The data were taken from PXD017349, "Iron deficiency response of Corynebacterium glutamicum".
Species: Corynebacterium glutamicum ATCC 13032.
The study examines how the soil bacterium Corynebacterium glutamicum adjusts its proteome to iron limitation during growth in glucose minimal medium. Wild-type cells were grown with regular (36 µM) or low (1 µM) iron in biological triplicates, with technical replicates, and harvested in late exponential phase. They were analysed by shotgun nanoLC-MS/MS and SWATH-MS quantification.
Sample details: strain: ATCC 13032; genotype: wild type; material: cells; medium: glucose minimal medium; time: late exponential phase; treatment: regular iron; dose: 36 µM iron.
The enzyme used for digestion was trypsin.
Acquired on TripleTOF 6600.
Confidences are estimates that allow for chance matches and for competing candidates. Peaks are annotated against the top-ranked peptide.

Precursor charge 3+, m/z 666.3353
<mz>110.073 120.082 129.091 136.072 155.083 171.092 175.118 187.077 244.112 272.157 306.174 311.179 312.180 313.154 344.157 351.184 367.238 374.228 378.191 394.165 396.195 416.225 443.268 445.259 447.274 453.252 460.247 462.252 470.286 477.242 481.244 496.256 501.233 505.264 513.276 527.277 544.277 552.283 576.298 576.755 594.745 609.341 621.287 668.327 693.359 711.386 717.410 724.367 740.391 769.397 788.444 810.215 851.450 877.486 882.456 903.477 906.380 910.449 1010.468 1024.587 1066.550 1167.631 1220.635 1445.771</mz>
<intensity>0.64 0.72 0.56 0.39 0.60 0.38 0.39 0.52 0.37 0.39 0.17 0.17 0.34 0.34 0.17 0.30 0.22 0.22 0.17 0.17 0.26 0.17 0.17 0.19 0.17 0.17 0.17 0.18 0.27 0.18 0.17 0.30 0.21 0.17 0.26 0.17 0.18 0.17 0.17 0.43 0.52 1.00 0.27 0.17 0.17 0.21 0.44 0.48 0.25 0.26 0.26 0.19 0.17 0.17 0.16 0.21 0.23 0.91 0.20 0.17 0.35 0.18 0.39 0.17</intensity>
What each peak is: 175.118 (y1 +R), 496.256 (y4 +HSP), 609.341 (y5 +I), 724.367 (y6 +D), 910.449 (y7 +W), 505.264 (y8²⁺ +V), 1066.550 (y9 +G), 1220.635 (y11 +GP), 621.287 (b6), 110.073 (immonium H), 120.082 (immonium F)
Possible peptides:
1. SSGFELGVGPGVWDIHSPR 99%
Modifications: none
Molecular formula: C90H133N25O27
Theoretical neutral mass: 1995.9803 Da
Precursor mass error: +1.9 ppm
From protein: 5-methyltetrahydropteroyltriglutamate--homocysteine methyltransferase (metE, Q8NRB3)
Position in protein: 666-684
Organism: Corynebacterium glutamicum
Order taken from the database: S1-L6, G7-V8, G9-P10, H16-P18